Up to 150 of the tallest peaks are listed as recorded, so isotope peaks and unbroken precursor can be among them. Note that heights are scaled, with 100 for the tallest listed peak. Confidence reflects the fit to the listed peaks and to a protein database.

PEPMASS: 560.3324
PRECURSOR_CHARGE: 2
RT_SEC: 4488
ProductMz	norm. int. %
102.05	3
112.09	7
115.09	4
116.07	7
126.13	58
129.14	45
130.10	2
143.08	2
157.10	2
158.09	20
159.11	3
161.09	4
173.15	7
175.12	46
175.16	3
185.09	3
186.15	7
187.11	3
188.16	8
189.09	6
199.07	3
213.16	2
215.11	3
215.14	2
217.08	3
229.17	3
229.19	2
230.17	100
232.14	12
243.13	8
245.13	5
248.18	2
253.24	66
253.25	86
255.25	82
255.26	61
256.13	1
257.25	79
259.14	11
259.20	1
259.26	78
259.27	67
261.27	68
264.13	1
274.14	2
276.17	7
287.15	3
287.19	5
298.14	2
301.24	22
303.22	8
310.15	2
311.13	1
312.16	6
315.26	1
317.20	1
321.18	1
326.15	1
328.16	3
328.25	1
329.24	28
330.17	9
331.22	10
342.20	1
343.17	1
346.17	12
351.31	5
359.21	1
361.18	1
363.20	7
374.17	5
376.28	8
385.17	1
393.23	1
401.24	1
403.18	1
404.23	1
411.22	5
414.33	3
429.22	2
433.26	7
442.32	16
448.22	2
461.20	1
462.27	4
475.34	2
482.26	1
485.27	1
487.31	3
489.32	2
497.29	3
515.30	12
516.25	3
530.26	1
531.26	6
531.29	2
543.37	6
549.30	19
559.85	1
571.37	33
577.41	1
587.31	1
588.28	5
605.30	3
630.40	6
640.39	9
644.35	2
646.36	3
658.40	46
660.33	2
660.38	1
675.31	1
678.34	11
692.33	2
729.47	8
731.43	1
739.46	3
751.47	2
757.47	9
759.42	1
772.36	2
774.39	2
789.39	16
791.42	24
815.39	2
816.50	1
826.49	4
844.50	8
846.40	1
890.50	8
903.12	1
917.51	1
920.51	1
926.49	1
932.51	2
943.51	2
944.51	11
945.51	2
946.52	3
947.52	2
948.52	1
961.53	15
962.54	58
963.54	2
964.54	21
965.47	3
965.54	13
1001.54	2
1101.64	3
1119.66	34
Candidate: [TMT6plex]-VIESVSTR, probability 0.99
Molecular formula: C45[13C]4H87N12[15N]O16 | Monoisotopic mass: 1118.6498 Da | Mass error: +0.4 ppm | Bonds covered: 7 of 7 | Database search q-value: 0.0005 | Protein: ZP domain-containing protein (MGAL_10B052630, A0A8B6FDI6) | Protein positions: 403-410 | Observed mass: 1118.650 Da | Residues whose order the peaks leave open: none
Assignments: y1 (175.12), y2 (276.17), y3 (363.20), y4 (462.27), y5 (549.30), y6 (678.34), y7 (791.42), b1 (329.24), b2 (442.32), b3 (571.37), b4 (658.40), b5 (757.47), b6 (844.50), y1-NH3 (158.09), y2-NH3 (259.14), y3-NH3 (346.17), y5-H2O (531.29), y6-H2O (660.33), y7-NH3 (774.39), b4-H2O (640.39), b5-H2O (739.46), b6-H2O (826.49), a1 (301.24), a2 (414.33), a3 (543.37), a4 (630.40), a5 (729.47), a6 (816.50), parent (1119.66), int SVS-H2O (256.13), int SVS (274.14), int IES-H2O (312.16), int IES (330.17), int ESVS (403.18), E immonium (102.05), R-NH3 immonium (112.09), tag ion (230.17), reporter (126.13), reporter (129.14)

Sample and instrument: Taxonomy: Mytilus galloprovincialis. Sample details: material: oocytes; multiplexed conditions: seawater control, DMSO 1.5 M, ethylene glycol 1.5 M, each cryoprotectant with flash freezing or monitored slow freezing; fraction: 4. Enzymatic digestion was performed using trypsin. For these measurements the instrument was LTQ Orbitrap Elite.